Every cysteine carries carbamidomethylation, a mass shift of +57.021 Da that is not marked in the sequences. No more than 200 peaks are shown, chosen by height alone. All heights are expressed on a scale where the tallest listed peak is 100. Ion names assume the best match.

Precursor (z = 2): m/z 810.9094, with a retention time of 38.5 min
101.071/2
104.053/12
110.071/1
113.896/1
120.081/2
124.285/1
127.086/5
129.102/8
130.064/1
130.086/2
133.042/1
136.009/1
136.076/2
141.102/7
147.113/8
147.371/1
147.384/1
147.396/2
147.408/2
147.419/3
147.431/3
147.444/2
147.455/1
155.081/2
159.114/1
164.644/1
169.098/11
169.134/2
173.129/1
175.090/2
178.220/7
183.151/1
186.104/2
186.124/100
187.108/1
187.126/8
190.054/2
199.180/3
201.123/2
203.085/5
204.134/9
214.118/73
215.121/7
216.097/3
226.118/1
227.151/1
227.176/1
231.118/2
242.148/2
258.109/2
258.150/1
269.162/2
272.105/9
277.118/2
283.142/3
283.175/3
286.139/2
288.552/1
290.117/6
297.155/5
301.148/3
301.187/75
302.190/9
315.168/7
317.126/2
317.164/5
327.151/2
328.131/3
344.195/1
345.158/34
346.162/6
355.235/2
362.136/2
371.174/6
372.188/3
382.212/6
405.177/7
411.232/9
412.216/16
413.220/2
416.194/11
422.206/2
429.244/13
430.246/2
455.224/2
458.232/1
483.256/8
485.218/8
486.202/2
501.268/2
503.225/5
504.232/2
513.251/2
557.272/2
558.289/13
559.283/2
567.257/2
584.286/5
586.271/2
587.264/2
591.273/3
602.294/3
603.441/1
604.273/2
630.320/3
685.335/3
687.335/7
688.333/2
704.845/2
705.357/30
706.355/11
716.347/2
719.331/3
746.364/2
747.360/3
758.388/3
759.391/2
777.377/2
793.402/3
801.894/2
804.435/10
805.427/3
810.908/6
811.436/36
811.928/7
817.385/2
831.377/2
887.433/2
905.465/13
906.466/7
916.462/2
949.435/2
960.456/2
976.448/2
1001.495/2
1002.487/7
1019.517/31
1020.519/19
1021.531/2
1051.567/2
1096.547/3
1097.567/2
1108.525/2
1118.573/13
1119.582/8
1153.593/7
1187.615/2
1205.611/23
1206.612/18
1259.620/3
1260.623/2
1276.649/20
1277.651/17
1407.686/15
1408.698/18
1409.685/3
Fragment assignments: y1 +K = 147.11, y2 +G = 204.13, y3 +P = 301.19, y4 +Q = 429.24, y5 +E = 558.29, y6 +F = 705.36, y8 +TV = 905.47, y9 +N = 1019.52, y10 +V = 1118.57, y11 +S = 1205.61, y12 +A = 1276.65, y13 +M = 1407.69, b2 +NV = 214.12, b3 +M = 345.16, b4 +A = 416.19, b5 +S = 503.23, b6 +V = 602.29, b7 +N = 716.35, b8 +T = 817.39, b9 +V = 916.46, y1-H2O = 129.10, y1-NH3 = 130.09, y3-H2O = 283.18, y4-H2O = 411.23, y4-NH3 = 412.22, y6-H2O = 687.34, y9-H2O = 1001.50, y9-NH3 = 1002.49, y11-H2O = 1187.62, y12-NH3 = 1259.62, y12-NH3 2+ = 630.32, b3-H2O = 327.15, b3-NH3 = 328.13, b5-H2O = 485.22, b5-NH3 = 486.20, b6-H2O = 584.29, a2 = 186.12, a3 = 317.16, a7 = 688.33, p-H2O 2+ = 801.89, p 2+ = 810.91, internal PG-CO = 127.09, internal PG = 155.08, internal SV-CO = 159.11, internal SV-H2O = 169.10, internal TV-CO = 173.13, internal MA-CO = 175.09, internal SV = 187.11, internal TV = 201.12, internal MA = 203.09, internal NT = 216.10, internal QP = 226.12, internal VM = 231.12, internal EQ = 258.11, internal MAS-H2O = 272.11, internal FE = 277.12, internal QPG = 283.14, internal MAS = 290.12, internal VNT-H2O = 297.16, internal SVN = 301.15, internal VNT = 315.17, internal ASVN = 372.19, internal FEQ = 405.18, imm Q = 101.07, imm M = 104.05, imm F = 120.08, a2 isotope = 187.13, b2 isotope = 215.12, y3 isotope = 302.19, b3 isotope = 346.16, y4-NH3 isotope = 413.22, y4 isotope = 430.25, b5 isotope = 504.23, y5 isotope = 559.28, y6 isotope = 706.36, y8 isotope = 906.47, y9 isotope = 1020.52, y9 2nd isotope = 1021.53, y10 isotope = 1119.58, y11 isotope = 1206.61, y12-NH3 isotope = 1260.62, y12 isotope = 1277.65, y13 isotope = 1408.70, y13 2nd isotope = 1409.69
Suggested sequence: NVMASVNTVFEQPGK
Assignment confidence: 99%
Calculated monoisotopic mass: 1619.7977 Da; Precursor mass error: +4.0 ppm; Explained intensity: 80%; Cleavages seen: 13 of 14; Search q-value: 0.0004; Observed mass: 1619.804 Da; Stretches of unproven order: N1-V2

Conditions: Sample conditions: run type: standard; material: synthetic tryptic peptide pool. The instrument was Orbitrap Fusion ETD, and the fragmentation method was HCD. Source: synthetic peptides.